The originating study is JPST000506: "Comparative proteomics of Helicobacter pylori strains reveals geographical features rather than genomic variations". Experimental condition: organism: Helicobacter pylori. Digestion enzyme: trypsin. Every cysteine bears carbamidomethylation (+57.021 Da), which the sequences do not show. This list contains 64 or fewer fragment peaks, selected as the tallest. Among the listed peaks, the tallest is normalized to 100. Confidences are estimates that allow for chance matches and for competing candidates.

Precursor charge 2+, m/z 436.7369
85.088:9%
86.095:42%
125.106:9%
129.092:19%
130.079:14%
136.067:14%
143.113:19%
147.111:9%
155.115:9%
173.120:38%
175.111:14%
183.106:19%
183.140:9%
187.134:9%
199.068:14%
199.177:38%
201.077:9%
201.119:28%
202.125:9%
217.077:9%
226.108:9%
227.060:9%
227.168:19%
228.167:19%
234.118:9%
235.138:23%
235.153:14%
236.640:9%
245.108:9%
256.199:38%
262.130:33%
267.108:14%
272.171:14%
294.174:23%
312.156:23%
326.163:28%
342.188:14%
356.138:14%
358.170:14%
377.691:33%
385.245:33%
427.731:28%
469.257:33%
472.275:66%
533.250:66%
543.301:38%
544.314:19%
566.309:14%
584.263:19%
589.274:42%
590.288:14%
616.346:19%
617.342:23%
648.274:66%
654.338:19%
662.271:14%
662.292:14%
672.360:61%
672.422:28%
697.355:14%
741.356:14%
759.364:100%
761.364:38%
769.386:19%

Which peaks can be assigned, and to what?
{"759.364": "y7", "472.275": "y4", "672.360": "y6", "86.095": "imm(L/I)", "173.120": "a2", "543.301": "y5", "262.130": "y2", "201.119": "b2", "326.163": "internal PID", "427.731": "prec-H2O²⁺", "312.156": "b3-H2O", "183.106": "b2-H2O", "654.338": "y6-H2O", "272.171": "y5²⁺", "741.356": "y7-H2O", "147.111": "y1", "202.125": "b2 13C", "236.640": "y4²⁺", "245.108": "y2-NH3"}

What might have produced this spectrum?
LSEAPIDK
How sure: 99%
Alternatives: none